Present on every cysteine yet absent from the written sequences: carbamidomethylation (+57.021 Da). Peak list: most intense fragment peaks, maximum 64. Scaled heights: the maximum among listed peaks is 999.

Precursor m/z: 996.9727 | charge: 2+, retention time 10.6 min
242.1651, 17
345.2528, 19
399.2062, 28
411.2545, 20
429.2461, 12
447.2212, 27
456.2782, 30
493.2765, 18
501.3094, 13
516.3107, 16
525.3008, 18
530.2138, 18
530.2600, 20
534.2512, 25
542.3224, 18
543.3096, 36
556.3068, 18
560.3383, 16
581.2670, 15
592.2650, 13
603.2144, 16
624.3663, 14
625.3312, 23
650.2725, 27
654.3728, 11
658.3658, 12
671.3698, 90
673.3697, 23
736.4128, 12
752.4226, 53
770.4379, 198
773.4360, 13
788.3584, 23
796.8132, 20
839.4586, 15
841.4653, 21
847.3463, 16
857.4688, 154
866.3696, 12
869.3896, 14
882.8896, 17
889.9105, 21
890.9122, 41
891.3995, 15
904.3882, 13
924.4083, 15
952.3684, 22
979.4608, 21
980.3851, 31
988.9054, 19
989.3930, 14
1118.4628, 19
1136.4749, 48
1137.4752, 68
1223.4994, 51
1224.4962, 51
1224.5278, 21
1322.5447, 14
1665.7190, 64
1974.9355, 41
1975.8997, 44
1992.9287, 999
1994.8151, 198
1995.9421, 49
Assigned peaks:
ion	m/z
y(4)	447.2212
y(5) +S	534.2512
y(9)	952.3684
y(11) +PS	1136.4749
y(12) +S	1223.4994
y(13) +V	1322.5447
y(16) +QSQ	1665.7190
y(17)++ +I	889.9105
b(4)	456.2782
b(5) +S	543.3096
b(6) +Q	671.3698
b(7) +V	770.4379
b(8) +S	857.4688
y(8)-H2O	847.3463
y(11)-H2O	1118.4628
b(5)-H2O	525.3008
b(7)-H2O	752.4226
b(8)-H2O	839.4586
p	1992.9287
y(11) isotope	1137.4752
y(12) isotope	1224.4962
Potential peptides:
1. TIIQSQVSPSSSEDSNEGK: almost certain
Theoretical neutral mass: 1991.9284 Da; Precursor mass error: +1.2 ppm; Bonds covered: 10 of 18; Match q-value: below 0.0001; Organism: Saccharomyces cerevisiae; Neutral mass: 1991.931 Da

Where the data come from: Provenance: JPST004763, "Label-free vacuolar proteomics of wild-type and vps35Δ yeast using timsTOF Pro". Origin (species): Saccharomyces cerevisiae. Proteins were digested with trypsin. The data come from timsTOF Pro.